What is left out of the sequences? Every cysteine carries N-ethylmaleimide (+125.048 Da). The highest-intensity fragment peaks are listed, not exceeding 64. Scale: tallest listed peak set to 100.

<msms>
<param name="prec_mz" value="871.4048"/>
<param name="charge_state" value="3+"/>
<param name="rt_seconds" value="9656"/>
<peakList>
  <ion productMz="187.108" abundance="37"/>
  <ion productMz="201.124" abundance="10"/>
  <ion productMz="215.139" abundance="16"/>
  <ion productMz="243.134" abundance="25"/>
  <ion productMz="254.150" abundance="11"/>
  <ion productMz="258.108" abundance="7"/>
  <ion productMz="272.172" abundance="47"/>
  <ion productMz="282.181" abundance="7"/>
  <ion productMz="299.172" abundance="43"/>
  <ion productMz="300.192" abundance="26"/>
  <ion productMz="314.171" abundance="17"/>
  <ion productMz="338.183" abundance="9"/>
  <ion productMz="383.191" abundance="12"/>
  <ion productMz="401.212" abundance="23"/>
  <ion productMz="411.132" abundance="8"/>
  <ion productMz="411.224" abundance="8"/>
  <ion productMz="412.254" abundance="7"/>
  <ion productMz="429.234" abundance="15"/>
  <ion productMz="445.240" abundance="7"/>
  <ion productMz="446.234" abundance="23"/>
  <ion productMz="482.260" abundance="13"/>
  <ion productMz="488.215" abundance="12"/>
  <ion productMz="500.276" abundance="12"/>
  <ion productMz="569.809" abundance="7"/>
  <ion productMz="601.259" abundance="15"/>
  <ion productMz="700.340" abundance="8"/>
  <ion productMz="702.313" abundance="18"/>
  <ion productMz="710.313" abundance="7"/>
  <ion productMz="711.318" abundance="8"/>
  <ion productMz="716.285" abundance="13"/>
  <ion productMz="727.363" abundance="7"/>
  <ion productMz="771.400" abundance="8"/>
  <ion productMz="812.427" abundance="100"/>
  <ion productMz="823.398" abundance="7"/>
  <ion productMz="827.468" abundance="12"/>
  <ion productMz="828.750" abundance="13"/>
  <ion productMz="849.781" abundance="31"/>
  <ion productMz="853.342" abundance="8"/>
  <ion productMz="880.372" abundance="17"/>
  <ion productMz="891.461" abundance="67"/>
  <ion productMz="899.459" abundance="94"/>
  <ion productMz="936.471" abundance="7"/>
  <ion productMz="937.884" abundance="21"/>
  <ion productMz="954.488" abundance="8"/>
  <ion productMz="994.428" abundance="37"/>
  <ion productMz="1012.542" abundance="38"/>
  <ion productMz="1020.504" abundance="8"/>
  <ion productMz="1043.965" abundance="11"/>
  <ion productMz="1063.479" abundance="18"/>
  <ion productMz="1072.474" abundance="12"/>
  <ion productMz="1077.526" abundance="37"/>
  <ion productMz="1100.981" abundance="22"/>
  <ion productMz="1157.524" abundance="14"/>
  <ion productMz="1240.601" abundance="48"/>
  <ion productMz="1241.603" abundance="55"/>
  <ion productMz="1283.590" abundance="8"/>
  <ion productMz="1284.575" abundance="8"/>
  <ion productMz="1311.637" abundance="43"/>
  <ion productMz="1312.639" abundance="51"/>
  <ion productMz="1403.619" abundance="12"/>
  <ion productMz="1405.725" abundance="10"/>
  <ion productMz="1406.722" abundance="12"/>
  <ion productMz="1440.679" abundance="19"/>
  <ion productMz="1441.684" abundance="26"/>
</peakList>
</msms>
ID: IGQLGGVLDGCAPNEPIHN[Deamidated]GSTAEH
Estimated confidence: 98%
Chemical formula: C110H170N32O40S; Backbone bonds with an ion: 12 of 24; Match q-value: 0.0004; Protein's organism: Drosophila melanogaster; Order not shown by the fragments: I1-Q3, G10-A12, P13-E15, P16-I17, G20-H25
Peak identities: 299.17: b3, 412.25: b4, 601.26: y6, 702.31: y13^2+, 716.29: y7, 853.34: y8, 880.37: y16^2+, 937.88: y17^2+, 994.43: y18^2+, 1043.97: y19^2+, 1063.48: y10, 1072.47: y20^2+, 1100.98: y21^2+, 1157.52: y22^2+, 1403.62: y13

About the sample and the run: Sampled organism(s): Drosophila melanogaster. The sample: strain: S2R+; material: cells; genotype: control knockdown (lacZ dsRNA). The enzyme used for digestion was trypsin. Instrument: Q Exactive Plus (fragmentation by HCD).